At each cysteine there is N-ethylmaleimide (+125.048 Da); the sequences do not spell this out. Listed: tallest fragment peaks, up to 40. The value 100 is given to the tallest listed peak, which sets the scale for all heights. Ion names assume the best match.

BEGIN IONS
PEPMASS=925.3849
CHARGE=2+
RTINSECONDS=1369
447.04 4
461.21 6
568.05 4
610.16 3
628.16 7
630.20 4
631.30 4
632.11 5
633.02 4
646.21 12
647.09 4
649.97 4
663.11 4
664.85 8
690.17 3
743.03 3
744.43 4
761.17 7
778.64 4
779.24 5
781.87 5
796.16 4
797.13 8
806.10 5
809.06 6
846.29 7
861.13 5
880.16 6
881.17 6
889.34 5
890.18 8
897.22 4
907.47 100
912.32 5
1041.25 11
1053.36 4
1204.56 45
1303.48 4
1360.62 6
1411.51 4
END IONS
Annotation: 568.05 = y4+, 628.16 = b7-H2O+, 646.21 = b7+, 647.09 = b7+ M+1, 779.24 = y7-H2O+, 781.87 = y14++, 797.13 = y7+, 846.29 = y15++, 912.32 = y8+, 1041.25 = y9+, 1053.36 = b10+, 1204.56 = y10+, 1303.48 = y11+, 1360.62 = y12+, 1411.51 = b14+
Top candidate: SAEDSGVYEDGTAEEYK
Confidence: confident, 99%
PTMs: none; Calculated mass: 1848.7537 Da; Bonds covered: 10 of 16; Neutral mass: 1848.755 Da; Order not fixed by the main ion series: S1-A2, D4-S5, G11-A13, E15-K17

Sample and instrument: Digestion of the proteins employed trypsin. Acquisition details: instrument Orbitrap Fusion Lumos, fragmentation CID. Low-resolution MS/MS; allow 0.5 m/z on fragment masses.